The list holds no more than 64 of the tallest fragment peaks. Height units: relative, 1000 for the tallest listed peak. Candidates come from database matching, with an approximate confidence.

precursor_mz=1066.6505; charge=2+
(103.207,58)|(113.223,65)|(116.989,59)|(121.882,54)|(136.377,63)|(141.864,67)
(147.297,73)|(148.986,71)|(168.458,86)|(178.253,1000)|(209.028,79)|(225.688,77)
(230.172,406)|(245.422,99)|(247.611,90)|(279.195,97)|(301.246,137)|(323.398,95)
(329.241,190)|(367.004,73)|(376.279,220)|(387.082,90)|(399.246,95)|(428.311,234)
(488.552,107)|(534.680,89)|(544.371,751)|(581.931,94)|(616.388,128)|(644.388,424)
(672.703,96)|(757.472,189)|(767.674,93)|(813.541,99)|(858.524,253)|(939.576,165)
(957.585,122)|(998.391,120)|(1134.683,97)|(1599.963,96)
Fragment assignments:
230.172	intact tag
301.246	a_1
329.241	b_1
376.279	y_1
428.311	b_2
544.371	y_3
616.388	a_4
644.388	b_4
757.472	b_5
813.541	y_6
858.524	b_6
939.576	b_7-H2O
957.585	b_7
Hits:
1. (tmt)-VVSEITVFGGTGVIPAK(tmt) - 0.99
PTMs: a TMT 6/10/11-plex tag on the N-terminus and a TMT 6/10/11-plex tag on K17
Formula: C93[13C]8H168N20[15N]2O27
Monoisotopic mass: 2131.2658 Da
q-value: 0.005
Source protein: Ig domain protein (Dhaf_4481, B8FWI4)
Observed mass: 2131.286 Da
Order not fixed by the main ion series: S3-E4, F8-T11, G12-I14, P15-A16

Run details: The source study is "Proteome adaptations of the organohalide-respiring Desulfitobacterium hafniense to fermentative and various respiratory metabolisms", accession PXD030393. This sample is of Desulfitobacterium hafniense DCB-2 origin. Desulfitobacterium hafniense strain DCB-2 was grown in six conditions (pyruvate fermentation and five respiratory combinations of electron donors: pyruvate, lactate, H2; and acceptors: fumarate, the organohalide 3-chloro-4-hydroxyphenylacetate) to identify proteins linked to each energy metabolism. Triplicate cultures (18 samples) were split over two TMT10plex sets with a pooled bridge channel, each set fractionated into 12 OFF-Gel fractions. Conditions of this sample: strain: DCB-2; material: cells; extract: OFF-Gel peptide fraction; fraction: 07. The peptides come from proteins digested with trypsin. The measurements used Orbitrap Fusion Lumos as the mass spectrometer and HCD for fragmentation.